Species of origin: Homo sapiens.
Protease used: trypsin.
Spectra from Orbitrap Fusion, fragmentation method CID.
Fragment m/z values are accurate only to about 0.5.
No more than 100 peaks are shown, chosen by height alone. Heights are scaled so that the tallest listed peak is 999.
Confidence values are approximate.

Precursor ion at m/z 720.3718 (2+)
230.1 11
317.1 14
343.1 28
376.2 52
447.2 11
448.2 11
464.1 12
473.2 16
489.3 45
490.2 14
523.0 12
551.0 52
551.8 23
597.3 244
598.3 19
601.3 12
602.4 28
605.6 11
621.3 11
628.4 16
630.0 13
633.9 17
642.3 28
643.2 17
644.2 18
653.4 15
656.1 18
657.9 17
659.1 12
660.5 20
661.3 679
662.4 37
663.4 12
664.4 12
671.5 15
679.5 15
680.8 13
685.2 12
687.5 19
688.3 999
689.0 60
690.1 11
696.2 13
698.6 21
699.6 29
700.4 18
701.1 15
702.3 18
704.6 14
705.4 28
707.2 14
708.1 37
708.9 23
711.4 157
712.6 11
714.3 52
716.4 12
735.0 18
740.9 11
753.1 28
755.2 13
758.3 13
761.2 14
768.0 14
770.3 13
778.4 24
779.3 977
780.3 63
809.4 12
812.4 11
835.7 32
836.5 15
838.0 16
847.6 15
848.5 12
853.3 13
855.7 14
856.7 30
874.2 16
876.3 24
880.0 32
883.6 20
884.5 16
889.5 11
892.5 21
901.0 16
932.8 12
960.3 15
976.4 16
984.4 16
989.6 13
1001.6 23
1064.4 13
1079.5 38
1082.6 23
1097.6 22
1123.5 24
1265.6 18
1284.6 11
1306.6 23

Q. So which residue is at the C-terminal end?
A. The residue is arginine (R).

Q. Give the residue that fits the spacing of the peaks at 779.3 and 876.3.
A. With a residue mass of 97.1, proline (P) matches the gap of 97.0.

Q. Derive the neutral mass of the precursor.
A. Computed: 1438.729 Da. Method: (m/z − 1.00728) × 2.

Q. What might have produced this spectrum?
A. [+229.1629]-SFSLDPLM[+15.9949]ER
Certainty: confident

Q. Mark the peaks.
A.
661.3: y5
662.4: y5 13C
711.4: p-H2O²⁺
779.3: b5
780.3: b5 13C
876.3: b6
1123.5: y9

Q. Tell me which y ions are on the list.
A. y5 and y9.